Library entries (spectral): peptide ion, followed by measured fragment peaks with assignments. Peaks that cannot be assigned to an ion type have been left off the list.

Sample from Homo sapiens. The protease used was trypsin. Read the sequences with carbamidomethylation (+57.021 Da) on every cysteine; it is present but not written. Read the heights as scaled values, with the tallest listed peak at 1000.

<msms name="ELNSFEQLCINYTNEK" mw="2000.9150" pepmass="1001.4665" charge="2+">
<msms>
<peak mz="235.107" intensity="115" annotation="internal SF"/>
<peak mz="243.132" intensity="113" annotation="b2"/>
<peak mz="258.143" intensity="117" annotation="y2-H2O"/>
<peak mz="339.165" intensity="239" annotation="b3-H2O"/>
<peak mz="390.196" intensity="514" annotation="y3"/>
<peak mz="426.195" intensity="222" annotation="b4-H2O"/>
<peak mz="478.196" intensity="190" annotation="internal NSFE"/>
<peak mz="491.244" intensity="894" annotation="y4"/>
<peak mz="563.279" intensity="195" annotation="a5"/>
<peak mz="573.267" intensity="654" annotation="b5-H2O"/>
<peak mz="574.261" intensity="121" annotation="b5-NH3"/>
<peak mz="591.274" intensity="287" annotation="b5"/>
<peak mz="654.311" intensity="290" annotation="y5"/>
<peak mz="702.297" intensity="151" annotation="b6-H2O"/>
<peak mz="720.316" intensity="157" annotation="b6"/>
<peak mz="768.350" intensity="863" annotation="y6"/>
<peak mz="830.358" intensity="131" annotation="b7-H2O"/>
<peak mz="831.353" intensity="409" annotation="b7-NH3"/>
<peak mz="848.379" intensity="286" annotation="b7"/>
<peak mz="881.436" intensity="516" annotation="y7"/>
<peak mz="943.452" intensity="272" annotation="b8-H2O"/>
<peak mz="961.464" intensity="307" annotation="b8"/>
<peak mz="992.952" intensity="182" annotation="precursor-NH3++"/>
<peak mz="1041.468" intensity="1000" annotation="y8"/>
<peak mz="1121.479" intensity="167" annotation="b9"/>
<peak mz="1154.549" intensity="540" annotation="y9"/>
<peak mz="1216.564" intensity="154" annotation="b10-H2O"/>
<peak mz="1282.617" intensity="761" annotation="y10"/>
<peak mz="1411.651" intensity="404" annotation="y11"/>
</msms>
</msms>
Match probability: 99%